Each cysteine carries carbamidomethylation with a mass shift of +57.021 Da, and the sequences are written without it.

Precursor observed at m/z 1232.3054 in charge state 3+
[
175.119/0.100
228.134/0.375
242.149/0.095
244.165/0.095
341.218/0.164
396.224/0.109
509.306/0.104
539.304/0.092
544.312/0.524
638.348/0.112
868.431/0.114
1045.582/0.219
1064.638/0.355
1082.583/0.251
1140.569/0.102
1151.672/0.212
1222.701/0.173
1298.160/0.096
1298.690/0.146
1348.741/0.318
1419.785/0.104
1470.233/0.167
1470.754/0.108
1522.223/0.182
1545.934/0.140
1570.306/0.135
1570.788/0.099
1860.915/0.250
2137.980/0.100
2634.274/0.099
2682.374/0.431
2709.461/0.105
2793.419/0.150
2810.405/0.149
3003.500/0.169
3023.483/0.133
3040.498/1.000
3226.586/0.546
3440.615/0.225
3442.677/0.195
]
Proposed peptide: LNLQSVTEQSSLDDFLATAELAGTEFVAEKLNIK
Assignment confidence: 90%
Mods: none | Calculated monoisotopic mass: 3693.8989 Da | Precursor mass error: -1.2 ppm | Bond coverage: 13 of 33 | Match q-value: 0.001
Interpreted peaks: {"b2+": 228.134, "internal LQ": 242.149, "y4++": 244.165, "b3+": 341.218, "b6-NH3+": 638.348, "b8-NH3+": 868.431, "y24++": 1298.160, "y12+": 1348.741, "y13+": 1419.785, "y27++": 1470.233, "y29++": 1570.306, "b25+": 2634.274, "y25+": 2682.374, "y26-NH3+": 2793.419, "y26+": 2810.405, "y28-NH3+": 3023.483, "y28+": 3040.498, "y30+": 3226.586}

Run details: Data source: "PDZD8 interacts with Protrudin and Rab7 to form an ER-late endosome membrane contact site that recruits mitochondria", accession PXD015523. The sample originates from Homo sapiens. Experimental condition: strain: HCT116; material: cells; treatment: DSP crosslinking; extract: immunoprecipitation, on-bead tryptic digest. Digest: trypsin. Instrument: Q Exactive Plus. Fragment m/z values are singly charged equivalents where a charge could be assigned, and as recorded otherwise.